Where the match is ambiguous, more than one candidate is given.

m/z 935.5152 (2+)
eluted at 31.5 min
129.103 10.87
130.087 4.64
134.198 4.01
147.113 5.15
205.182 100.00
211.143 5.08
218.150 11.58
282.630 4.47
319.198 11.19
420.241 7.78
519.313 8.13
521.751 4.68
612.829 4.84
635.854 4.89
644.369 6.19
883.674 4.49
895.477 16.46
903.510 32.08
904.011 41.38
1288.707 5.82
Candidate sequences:
1. GLNPIREDM[Oxidation]PLVVTTAK [fairly high]
Monoisotopic mass: 1869.0030 Da
Precursor error: +6.9 ppm
Share of listed intensity explained: 47%
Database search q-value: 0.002
Source protein: Probable Brix domain-containing ribosomal biogenesis protein (PF2010, Q8TZI2)
Protein positions: 97-113
Order not shown by the fragments: G1-M9, P10-V12
Annotated peaks: 904.011 = precursor-CH4SO++ isotope | 903.510 = precursor-CH4SO++ | 218.150 = y2 | 319.198 = y3 | 129.103 = y1-H2O | 519.313 = y5 | 420.241 = y4 | 147.113 = y1 | 521.751 = b9++ | 130.087 = y1-NH3

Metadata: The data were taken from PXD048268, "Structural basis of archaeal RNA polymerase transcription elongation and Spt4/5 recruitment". The analysed material came from Pyrococcus furiosus. The sample: material: His-tag affinity eluate from cell lysate; genotype: His-tagged rpoD (RNA polymerase subunit D); treatment: pulldown bait: His-tagged RNA polymerase; time: 12 hours growth; medium: half-strength SME with yeast extract, peptone, pyruvate; setting: 95 °C, anaerobic. For digestion, trypsin was used. What were the spectra measured on? Q Exactive HF.